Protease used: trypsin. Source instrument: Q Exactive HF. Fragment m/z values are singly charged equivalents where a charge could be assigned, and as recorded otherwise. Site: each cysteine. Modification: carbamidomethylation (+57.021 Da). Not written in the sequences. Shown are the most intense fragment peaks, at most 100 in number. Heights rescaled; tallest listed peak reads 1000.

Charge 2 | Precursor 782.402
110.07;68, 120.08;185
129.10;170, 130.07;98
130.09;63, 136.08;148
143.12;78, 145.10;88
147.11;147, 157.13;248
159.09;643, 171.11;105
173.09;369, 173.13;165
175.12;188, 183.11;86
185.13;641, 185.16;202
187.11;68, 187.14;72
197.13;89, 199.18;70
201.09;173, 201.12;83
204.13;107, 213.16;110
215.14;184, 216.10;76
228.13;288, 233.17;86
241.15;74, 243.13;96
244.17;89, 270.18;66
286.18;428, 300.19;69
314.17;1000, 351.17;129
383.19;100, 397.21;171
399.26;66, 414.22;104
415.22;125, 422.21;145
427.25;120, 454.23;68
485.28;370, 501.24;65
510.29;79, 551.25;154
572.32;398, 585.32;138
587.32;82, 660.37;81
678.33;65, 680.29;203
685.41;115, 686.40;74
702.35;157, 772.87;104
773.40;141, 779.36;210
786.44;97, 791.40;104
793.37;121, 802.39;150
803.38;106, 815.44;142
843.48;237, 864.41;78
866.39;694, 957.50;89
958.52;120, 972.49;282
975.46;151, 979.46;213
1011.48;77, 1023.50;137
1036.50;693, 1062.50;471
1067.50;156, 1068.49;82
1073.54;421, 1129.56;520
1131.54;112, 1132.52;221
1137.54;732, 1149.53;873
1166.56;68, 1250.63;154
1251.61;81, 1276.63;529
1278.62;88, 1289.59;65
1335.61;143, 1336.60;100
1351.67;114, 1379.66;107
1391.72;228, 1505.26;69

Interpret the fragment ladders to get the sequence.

The neutral mass of the precursor (m/z 782.402, 2+) is 1562.789 Da.

Here is the y series, read from the C-terminus and starting from water plus a proton (19.018):
y1 147.11: +128.09 = K
y2 204.13: +57.02 = G
y3 351.17: +147.04 = M(+15.99)
y4 422.21: +71.04 = A
y5 551.25: +129.04 = E
y6 680.29: +129.04 = E
y7 779.36: +99.07 = V
y8 866.39: +87.03 = S
y10 1036.50: +170.11 = possibly A + V, or G + L/I
y11 1137.54: +101.04 = T
y12 1250.63: +113.09 = L/I
Mass difference, last y ion to MH+: 313.17 = residues not identified by this step

b fragments, read from the N-terminus, starting with one proton (1.007):
b2 185.13: +184.12 = possibly A + L/I
b3 314.17: +129.04 = E
b4 427.25: +113.08 = L/I
b6 585.32: +158.07 = possibly A + S, or G + T

Across the two ladders, b 585.32 to the complement of y 1036.50: 57.02 = G
Across the two ladders, b 585.32 to the complement of y 866.39: 113.09 = L/I

What the steps support is [gap 184.12]ELTGLSVEEAM(+15.99)GK; they leave the rest open. L = Leu or Ile.

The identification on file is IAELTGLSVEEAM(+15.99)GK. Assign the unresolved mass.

IA weighs 184.121, for the gap of 184.12.
Peptide mass: 1562.786 Da (calculated).

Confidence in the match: almost certain, 99%
Annotated peaks: {"147.11": "y1", "204.13": "y2", "351.17": "y3", "422.21": "y4", "551.25": "y5", "680.29": "y6", "779.36": "y7", "866.39": "y8", "1036.50": "y10", "1137.54": "y11", "1250.63": "y12", "185.13": "b2", "314.17": "b3", "427.25": "b4", "585.32": "b6", "129.10": "y1-H2O", "130.09": "y1-NH3", "187.11": "y2-NH3", "802.39": "y8-CH4SO", "972.49": "y10-CH4SO", "1073.54": "y11-CH4SO", "510.29": "b5-H2O", "157.13": "a2", "286.18": "a3", "399.26": "a4", "773.40": "precursor-H2O(2+)", "300.19": "int. LSV", "415.22": "int. AELT"}